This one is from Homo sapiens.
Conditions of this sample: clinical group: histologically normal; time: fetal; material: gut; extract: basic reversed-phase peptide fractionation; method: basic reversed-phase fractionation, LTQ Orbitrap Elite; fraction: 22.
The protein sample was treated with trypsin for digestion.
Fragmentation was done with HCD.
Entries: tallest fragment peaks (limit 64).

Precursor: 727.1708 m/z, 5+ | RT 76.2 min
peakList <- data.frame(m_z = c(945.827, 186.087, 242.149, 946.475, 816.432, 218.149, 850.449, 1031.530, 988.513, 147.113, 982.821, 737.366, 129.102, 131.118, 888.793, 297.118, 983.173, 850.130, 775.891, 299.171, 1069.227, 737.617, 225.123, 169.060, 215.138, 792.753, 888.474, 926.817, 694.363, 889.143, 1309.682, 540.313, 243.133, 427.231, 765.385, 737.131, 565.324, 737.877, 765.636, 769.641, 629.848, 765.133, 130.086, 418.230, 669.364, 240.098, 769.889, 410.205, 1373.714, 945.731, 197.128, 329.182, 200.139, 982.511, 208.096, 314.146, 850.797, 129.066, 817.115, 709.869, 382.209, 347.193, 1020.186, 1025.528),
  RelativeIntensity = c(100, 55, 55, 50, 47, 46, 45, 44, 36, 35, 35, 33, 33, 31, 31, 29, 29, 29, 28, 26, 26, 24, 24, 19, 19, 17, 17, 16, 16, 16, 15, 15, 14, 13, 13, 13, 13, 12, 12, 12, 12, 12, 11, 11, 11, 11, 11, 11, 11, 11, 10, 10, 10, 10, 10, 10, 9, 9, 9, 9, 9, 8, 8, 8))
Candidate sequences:
- LQGQLEQGDDTAAERLEKVYEELRATGAAAAEAK	0.99
Mods: none
Elemental formula: C153H251N45O57
Mass error: +1.4 ppm
Bond coverage: 19 of 33
Protein match: ATP-binding cassette sub-family F member 1 (ABCF1, Q8NE71)
Fragment assignments: 945.827 -> y27+++ | 186.087 -> QG internal | 242.149 -> b2 | 816.432 -> y23+++ | 218.149 -> y2 | 1031.530 -> y29+++ | 988.513 -> y28+++ | 147.113 -> y1 | 129.102 -> y1-H2O | 850.130 -> y24+++ | 775.891 -> y15++ | 299.171 -> b3 | 225.123 -> b2-NH3 | 215.138 -> LE-CO internal | 792.753 -> y22+++ | 888.474 -> y25+++ | 926.817 -> y26+++ | 694.363 -> y14++ | 540.313 -> b5 | 243.133 -> LE internal | 427.231 -> b4 | 565.324 -> y12++ | 629.848 -> y13++ | 130.086 -> y1-NH3 | 418.230 -> y4 | 669.364 -> b6 | 410.205 -> b4-NH3 | 329.182 -> y3-H2O | 200.139 -> y2-H2O | 314.146 -> QGQ internal | 129.066 -> GA internal | 347.193 -> y3